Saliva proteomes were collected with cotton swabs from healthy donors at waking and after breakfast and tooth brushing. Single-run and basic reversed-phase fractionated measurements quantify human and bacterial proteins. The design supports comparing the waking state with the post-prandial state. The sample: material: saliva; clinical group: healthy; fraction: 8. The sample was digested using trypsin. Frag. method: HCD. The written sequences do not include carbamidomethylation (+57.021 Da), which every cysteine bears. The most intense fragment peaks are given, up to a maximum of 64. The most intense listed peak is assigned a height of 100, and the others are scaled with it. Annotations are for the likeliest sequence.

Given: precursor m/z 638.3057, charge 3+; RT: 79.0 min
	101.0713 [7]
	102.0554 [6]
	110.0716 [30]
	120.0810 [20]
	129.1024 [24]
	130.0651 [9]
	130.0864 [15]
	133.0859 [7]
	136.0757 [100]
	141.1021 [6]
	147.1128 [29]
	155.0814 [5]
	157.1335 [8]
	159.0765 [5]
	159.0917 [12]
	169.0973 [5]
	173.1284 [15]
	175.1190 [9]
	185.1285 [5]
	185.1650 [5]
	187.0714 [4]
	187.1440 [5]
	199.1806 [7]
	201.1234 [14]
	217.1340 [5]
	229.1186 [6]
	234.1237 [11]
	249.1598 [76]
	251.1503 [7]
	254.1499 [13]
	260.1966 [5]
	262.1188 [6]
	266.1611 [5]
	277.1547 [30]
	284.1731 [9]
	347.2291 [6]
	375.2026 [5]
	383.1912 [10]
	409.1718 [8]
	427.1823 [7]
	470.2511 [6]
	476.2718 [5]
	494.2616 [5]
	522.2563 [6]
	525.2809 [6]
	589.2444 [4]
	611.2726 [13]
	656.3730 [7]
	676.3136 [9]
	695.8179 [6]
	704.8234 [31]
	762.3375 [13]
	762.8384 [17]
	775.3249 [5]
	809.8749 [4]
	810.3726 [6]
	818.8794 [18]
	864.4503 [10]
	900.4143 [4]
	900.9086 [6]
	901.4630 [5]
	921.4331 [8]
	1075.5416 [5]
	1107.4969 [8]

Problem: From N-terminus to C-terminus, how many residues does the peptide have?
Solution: 16 residues long.

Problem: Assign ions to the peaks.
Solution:
- immonium Y, 136.0757
- a2+, 249.1598
- y12++, 704.8234
- immonium H, 110.0716
- b2+, 277.1547
- y1+, 147.1128
- y1-H2O+, 129.1024
- immonium F, 120.0810
- y14++, 818.8794
- y13++ iso1, 762.8384
- y1-NH3+, 130.0864
- int. LD-CO, 201.1234
- y13++, 762.3375
- immonium W, 159.0917
- int. LDGP, 383.1912
- y2+, 284.1731
- y11++, 676.3136
- y9+, 1107.4969
- y7+, 921.4331
- immonium Q, 101.0713
- y12-H2O++, 695.8179
- y3+, 470.2511
- y14-NH3++, 810.3726
- immonium E, 102.0554
- y15++ iso1, 900.9086
- int. LD, 229.1186
- int. GE-CO, 159.0765
- int. GP, 155.0814
- y2-H2O+, 266.1611
- y14-H2O++, 809.8749
- int. GE, 187.0714
- y15++, 900.4143

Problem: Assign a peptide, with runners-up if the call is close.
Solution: LYLDGPFGEGHQEWHK
Certainty: 99%
Also possible: nothing close

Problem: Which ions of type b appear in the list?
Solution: b2.

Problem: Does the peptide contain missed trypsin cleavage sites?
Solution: None.

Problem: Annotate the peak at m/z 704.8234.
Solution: m/z 704.8234 is due to y12++, that is, the last 12 residues (GPFGEGHQEWHK), charge 2+.